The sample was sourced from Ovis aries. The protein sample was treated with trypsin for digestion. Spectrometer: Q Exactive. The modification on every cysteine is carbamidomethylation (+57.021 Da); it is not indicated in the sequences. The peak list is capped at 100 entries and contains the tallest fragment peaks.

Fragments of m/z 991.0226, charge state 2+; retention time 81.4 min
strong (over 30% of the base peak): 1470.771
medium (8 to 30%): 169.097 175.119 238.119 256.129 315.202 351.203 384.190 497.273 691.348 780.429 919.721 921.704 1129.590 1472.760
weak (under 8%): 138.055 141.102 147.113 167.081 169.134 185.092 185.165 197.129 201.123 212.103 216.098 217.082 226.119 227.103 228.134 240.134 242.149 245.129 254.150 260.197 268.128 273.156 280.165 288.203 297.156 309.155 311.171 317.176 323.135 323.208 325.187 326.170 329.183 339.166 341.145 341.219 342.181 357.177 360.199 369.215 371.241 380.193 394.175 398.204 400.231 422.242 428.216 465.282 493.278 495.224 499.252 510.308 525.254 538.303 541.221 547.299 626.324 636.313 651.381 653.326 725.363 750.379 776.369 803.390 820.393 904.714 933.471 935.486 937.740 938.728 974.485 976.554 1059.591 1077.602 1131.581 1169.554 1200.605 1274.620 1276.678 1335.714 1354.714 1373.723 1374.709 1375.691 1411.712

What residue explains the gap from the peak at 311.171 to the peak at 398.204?
Here the gap is 87.033, a match for serine (S) with its residue mass of 87.032.

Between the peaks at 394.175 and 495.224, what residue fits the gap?
The spacing comes out at 101.049. That corresponds to threonine (T), residue mass 101.048.

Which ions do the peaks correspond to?
* 1470.771 = y13
* 691.348 = y6
* 238.119 = int(PAS-H2O)
* 256.129 = int(PAS)
* 147.113 = y1
* 240.134 = b3
* 380.193 = b5-H2O
* 342.181 = int(PFP)
* 493.278 = b6-H2O
* 398.204 = b5
* 495.224 = y4
* 538.303 = int(PFPVP)
* 820.393 = y7
* 311.171 = b4
* 394.175 = y3
* 326.170 = int(VPE)
* 369.215 = int(PASI)

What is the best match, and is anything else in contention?
AAPASILPFPVPEPVTSCK
How sure: 95%

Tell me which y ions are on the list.
y1, y3, y4, y6, y7 and y13.

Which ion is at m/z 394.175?
m/z: 394.175 | Ion: y3 | Description: the last 3 residues (SCK), charge 1+

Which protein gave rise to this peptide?
Alpha fetoprotein (AFP, A0AC11AZ74), residues 131 to 149.